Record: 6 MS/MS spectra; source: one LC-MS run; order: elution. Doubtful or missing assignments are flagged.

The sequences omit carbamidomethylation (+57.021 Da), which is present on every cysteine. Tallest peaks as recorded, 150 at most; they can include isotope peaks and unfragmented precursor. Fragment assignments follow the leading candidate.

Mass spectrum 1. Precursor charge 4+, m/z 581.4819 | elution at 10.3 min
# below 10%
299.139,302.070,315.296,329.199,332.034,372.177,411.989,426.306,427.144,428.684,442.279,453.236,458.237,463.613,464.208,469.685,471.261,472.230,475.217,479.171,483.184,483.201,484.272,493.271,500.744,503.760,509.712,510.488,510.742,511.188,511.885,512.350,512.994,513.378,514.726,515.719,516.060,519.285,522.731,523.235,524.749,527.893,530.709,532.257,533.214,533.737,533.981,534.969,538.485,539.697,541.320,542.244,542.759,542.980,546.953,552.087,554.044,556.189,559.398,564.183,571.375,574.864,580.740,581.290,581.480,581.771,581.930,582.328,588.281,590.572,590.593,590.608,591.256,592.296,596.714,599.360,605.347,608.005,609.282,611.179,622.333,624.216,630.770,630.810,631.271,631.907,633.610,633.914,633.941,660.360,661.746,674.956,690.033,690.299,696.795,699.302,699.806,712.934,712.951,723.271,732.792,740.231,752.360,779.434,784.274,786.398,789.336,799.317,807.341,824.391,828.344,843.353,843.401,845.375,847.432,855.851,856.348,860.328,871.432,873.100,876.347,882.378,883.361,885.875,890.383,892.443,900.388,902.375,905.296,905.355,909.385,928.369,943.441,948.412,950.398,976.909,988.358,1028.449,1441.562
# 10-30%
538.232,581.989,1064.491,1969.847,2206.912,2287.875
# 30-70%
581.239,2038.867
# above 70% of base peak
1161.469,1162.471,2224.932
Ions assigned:
ion	m/z
y3	329.199
y4	458.237
y7	789.336
y11 2+	630.770
y12 2+	699.302
y15 3+	590.593
y16 3+	633.610
y17	1969.847
y18 3+	712.951
y18 4+	534.969
b10 2+	596.714
y8-H2O 2+	464.208
y12-H2O 2+	690.299
y17-NH3 2+	976.909
y18-H3PO4	2038.867
b8-H3PO4	828.344
b9-H3PO4 2+	483.201
precursor 4+	581.480
y11 2+ 13C	631.271
y16 3+ 13C	633.941
y12 2+ 13C	699.806
Call: GES(ph)AEDKEHEEGRDSEEGPR - strong, 90%
PTMs: phosphorylation on S3 | Precursor error: -2.1 ppm | Backbone bonds with an ion: 10 of 19 | Source protein: Hepatoma-derived growth factor-related protein 2 (HDGFL2, Q7Z4V5) | Measured neutral mass: 2321.898 Da

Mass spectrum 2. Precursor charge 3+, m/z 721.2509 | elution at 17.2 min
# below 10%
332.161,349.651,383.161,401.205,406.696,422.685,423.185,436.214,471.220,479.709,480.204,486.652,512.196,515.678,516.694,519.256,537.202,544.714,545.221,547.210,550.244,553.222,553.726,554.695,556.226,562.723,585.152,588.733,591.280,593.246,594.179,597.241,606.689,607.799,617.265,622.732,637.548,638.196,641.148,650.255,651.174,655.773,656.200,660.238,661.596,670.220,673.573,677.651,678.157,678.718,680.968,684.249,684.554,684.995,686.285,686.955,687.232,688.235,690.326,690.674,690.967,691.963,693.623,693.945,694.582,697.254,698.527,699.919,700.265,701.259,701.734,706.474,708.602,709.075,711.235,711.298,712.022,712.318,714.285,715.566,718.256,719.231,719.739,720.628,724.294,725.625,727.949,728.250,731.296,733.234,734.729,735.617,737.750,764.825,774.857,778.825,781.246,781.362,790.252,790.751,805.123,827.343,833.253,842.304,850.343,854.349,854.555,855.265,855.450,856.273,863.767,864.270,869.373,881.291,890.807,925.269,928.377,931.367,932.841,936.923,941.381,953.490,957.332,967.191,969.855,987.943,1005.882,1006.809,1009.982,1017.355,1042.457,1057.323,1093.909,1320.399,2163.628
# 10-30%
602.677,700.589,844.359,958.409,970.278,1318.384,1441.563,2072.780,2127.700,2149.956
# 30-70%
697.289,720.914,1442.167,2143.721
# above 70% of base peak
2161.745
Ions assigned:
ion	m/z
y4	436.214
y6	697.289
y7	844.359
y7 2+	422.685
y8	958.409
y8 2+	479.709
y9 2+	553.222
y11 2+	718.256
y16 3+	637.548
b7	670.220
b9	970.278
b10	1057.323
b11 2+	602.677
b12	1318.384
b13 2+	733.234
b14 2+	790.252
b15 2+	863.767
y3-NH3	332.161
y7-NH3	827.343
y8-NH3	941.381
y9-NH3 2+	544.714
y12-H2O 2+	737.750
y15-H2O 2+	881.291
b12-NH3 2+	651.174
b14-H2O 2+	781.246
b15-NH3 2+	855.265
precursor-CH4SO 3+	699.919
precursor-NH3 3+	715.566
precursor	2161.745
y7 2+ 13C	423.185
y9 2+ 13C	553.726
b14 2+ 13C	790.751
b15 2+ 13C	864.270
Call: GGHMDDGGY(ph)SM(ox)NFNM(ox)SSSR - strong, 90%
PTMs: phosphorylation on Y9, oxidation on M11 and oxidation on M15 | Precursor error: -1.3 ppm | Backbone bonds with an ion: 10 of 18 | Measured neutral mass: 2160.731 Da

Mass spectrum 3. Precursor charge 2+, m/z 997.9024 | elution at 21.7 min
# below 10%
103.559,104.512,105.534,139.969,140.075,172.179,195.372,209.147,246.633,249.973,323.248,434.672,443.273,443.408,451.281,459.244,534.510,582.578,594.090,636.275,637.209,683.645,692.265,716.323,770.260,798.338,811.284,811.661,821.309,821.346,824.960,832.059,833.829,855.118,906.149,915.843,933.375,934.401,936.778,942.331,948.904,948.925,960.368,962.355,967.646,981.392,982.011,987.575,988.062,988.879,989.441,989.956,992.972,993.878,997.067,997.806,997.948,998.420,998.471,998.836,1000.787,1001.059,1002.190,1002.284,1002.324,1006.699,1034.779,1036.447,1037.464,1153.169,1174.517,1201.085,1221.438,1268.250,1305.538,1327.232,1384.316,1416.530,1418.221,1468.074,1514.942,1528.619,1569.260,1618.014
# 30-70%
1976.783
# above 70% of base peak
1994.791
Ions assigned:
ion	m/z
y5	692.265
y6	821.309
y7	934.401
y11	1528.619
y14 2+	933.375
b7	960.368
b14-H2O 2+	915.843
precursor-H3PO4 2+	948.904
precursor-H2O 2+	988.879
precursor	1994.791
Call: EAEHLY(ph)HTLESSY(ph)QK - weak, 40%; else EAEHLY(ph)HTLESS(ph)YQK - very weak, 15%; else EAEHLY(ph)HTLES(ph)SYQK - very weak, 15%; else EAEHLYHT(ph)LESSY(ph)QK - very weak, 15%; else another sequence or form - very weak, 15%
Source protein: CLIP-associating protein 1 (CLASP1, Q7Z460) | Measured neutral mass: 1993.790 Da

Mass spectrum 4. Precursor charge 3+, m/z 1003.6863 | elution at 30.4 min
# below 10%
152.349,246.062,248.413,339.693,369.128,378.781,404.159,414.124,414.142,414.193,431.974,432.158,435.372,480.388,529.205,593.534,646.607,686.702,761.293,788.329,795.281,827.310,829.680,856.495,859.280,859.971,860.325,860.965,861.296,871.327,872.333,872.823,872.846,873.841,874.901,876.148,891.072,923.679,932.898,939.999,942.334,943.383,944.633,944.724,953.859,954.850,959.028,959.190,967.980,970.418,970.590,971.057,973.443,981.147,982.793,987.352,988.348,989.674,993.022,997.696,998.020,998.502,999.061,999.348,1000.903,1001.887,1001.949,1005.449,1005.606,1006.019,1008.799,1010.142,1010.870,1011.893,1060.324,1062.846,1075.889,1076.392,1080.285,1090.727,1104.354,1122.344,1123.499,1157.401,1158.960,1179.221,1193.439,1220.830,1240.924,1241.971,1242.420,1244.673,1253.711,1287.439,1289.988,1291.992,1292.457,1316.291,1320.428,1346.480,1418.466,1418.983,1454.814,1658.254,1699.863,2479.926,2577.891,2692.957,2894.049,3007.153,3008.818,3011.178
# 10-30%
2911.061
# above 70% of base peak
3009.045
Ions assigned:
ion	m/z
y15 2+	953.859
y17 2+	1075.889
y19 2+	1240.924
y20	2577.891
y21 2+	1346.480
b4	432.158
b5	529.205
b7	859.280
b4-H2O	414.142
b11-NH3	1320.428
a4	404.159
precursor-H2O 3+	997.696
precursor-NH3 3+	998.020
precursor	3009.045
y17 2+ 13C	1076.392
Call: EGMNPSY(ph)DEYADSDEDQHDAY(ph)LER - very weak, 10%; else EGMNPSYDEY(ph)ADSDEDQHDAY(ph)LER - very weak, 5%; else EGMNPS(ph)YDEYADSDEDQHDAY(ph)LER - very weak, 5%; else EGMNPSY(ph)DEY(ph)ADSDEDQHDAYLER - very weak, 5%; else another sequence or form - moderate, 75%
Measured neutral mass: 3008.037 Da

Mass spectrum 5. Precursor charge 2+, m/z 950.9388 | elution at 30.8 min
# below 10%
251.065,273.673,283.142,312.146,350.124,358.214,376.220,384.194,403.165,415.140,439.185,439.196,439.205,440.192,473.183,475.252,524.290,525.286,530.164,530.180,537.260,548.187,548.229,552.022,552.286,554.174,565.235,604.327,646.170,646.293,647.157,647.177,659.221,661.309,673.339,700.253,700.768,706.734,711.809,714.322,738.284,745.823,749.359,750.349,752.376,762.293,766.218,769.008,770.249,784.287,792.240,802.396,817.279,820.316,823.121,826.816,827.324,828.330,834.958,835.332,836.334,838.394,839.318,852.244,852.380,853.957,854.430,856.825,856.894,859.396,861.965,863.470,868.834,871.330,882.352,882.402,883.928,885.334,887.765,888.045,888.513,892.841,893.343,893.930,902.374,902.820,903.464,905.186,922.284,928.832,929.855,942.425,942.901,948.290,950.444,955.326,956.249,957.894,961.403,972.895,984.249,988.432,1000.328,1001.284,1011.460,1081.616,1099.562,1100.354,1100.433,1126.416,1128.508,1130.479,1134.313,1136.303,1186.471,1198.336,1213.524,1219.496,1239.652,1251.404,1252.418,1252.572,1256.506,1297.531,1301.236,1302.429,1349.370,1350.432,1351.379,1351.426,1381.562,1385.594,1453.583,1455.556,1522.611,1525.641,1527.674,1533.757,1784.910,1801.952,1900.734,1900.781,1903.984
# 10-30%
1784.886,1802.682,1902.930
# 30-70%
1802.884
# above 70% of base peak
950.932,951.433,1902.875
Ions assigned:
ion	m/z
y3	376.220
y5	604.327
y13	1533.757
b7	817.279
b11	1297.531
b13	1525.641
y3-H2O	358.214
y14-NH3 2+	802.396
b5-H3PO4	565.235
precursor-NH3 2+	942.425
precursor 2+	950.932
precursor 2+ 13C	951.433
Call: IS(ph)SKS(ph)PGHMVILDQTK - weak, 50%; else ISS(ph)KS(ph)PGHMVILDQTK - weak, 40%
Source protein: SAFB-like transcription modulator (SLTM, Q9NWH9) | Measured neutral mass: 1899.863 Da

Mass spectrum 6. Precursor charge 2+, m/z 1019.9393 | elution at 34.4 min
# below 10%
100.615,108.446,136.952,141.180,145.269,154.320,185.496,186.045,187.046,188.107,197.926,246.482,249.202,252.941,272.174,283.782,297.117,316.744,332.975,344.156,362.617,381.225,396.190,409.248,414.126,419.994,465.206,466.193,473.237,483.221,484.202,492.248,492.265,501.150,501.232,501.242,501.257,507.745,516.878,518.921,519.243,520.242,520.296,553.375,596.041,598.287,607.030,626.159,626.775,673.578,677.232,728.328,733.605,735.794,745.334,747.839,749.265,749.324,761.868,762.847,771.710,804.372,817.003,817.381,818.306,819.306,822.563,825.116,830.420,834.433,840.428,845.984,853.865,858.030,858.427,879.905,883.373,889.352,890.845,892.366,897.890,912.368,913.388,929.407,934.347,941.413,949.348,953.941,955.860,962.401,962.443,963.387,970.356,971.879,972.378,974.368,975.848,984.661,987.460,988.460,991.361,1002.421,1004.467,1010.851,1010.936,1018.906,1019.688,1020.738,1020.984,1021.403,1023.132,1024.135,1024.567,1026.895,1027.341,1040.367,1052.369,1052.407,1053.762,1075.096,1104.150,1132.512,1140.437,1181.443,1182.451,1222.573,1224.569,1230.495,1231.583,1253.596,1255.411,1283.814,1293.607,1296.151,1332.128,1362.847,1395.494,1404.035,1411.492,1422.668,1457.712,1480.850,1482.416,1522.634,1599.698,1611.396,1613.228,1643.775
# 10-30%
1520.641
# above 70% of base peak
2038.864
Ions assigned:
ion	m/z
y6	818.306
y7	889.352
y8	1052.407
y9	1181.443
y12	1520.641
y14 2+	853.865
b6	519.243
b8	745.334
b9	858.427
b10	987.460
b6-H2O	501.232
b7-H2O	598.287
b11-H2O	1132.512
a9	830.420
precursor-H2O 2+	1010.936
precursor	2038.864
y6 13C	819.306
y9 13C	1182.451
Call: STGSSVPELEYAAAEY(ph)ER - strong, 90%
PTMs: phosphorylation on Y16 | Precursor error: +3.5 ppm | Backbone bonds with an ion: 7 of 17 | Source protein: Nephrocystin-3 (NPHP3, Q7Z494) | Measured neutral mass: 2037.864 Da

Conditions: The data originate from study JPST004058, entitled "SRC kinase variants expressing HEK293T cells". The material is from Homo sapiens. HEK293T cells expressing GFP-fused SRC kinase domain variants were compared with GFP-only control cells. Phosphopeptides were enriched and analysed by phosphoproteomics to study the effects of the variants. Recorded for this sample: strain: HEK293T; material: cell lysate; extract: TiO2 phosphopeptide enrichment. The protease used was trypsin.